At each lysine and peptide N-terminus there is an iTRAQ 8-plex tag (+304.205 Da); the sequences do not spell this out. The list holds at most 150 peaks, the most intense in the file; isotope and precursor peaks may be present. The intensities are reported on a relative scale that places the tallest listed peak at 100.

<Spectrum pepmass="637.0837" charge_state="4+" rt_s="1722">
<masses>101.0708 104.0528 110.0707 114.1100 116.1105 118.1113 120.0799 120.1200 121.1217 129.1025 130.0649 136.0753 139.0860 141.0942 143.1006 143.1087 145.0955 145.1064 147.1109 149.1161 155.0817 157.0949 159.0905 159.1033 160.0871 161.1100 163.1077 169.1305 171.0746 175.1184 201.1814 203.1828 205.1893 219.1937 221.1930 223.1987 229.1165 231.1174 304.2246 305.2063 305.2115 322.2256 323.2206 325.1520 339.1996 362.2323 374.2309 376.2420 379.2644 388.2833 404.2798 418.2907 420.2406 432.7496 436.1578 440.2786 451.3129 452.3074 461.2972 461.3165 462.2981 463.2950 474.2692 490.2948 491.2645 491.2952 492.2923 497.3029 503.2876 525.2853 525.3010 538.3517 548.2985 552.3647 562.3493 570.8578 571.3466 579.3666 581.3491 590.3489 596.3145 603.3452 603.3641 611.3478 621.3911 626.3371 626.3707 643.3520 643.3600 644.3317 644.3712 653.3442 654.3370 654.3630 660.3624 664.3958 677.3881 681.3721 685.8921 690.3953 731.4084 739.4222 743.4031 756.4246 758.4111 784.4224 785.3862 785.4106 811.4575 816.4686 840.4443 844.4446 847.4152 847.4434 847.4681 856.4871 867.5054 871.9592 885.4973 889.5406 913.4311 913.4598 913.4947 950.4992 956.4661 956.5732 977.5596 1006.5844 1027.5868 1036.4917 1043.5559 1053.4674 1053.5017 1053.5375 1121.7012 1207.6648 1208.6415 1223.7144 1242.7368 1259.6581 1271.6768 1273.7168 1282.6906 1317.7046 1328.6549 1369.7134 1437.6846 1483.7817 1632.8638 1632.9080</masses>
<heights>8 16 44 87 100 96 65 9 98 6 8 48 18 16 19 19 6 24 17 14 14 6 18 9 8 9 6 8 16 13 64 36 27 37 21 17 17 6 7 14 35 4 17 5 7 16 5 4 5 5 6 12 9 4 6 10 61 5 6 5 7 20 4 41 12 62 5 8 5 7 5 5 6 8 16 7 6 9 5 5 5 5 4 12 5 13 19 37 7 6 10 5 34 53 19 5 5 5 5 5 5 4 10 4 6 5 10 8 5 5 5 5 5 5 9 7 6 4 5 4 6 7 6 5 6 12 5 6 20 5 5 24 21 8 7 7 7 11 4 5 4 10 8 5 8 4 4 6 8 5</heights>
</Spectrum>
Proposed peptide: WYMQFDDDEKQK (confidence 0.99)
Modifications: only the fixed ones; Monoisotopic mass: 2544.3087 Da; Matched intensity: 38%; Taxon: Felis catus; Precursor neutral mass: 2544.306 Da
What each peak is: y(1)+ (451.31), y(2)+ (579.37), y(4)++ (570.86), y(6)++ (685.89), y(7)++ (743.40), y(8)+ (1632.86), b(1)+ (491.30), b(2)+ (654.36), b(3)+ (785.39), b(4)+ (913.46), y(2)-NH3+ (562.35), y(6)-NH3++ (677.39), y(9)-H2O++ (871.96), a(1)+ (463.30), a(2)+ (626.37), imm(Q) (101.07), imm(M) (104.05), imm(Y) (136.08), imm(W) (159.09), tag ion (305.21), reporter ion (114.11), reporter ion (116.11), reporter ion (118.11), reporter ion (120.12), reporter ion (121.12)

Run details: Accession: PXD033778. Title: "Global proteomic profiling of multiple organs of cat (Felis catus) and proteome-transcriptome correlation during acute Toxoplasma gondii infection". The sample analysed here came from Felis catus. Sample conditions: time: 7 days post-infection. Digestion protease: trypsin. The instrument in this experiment was TripleTOF 5600.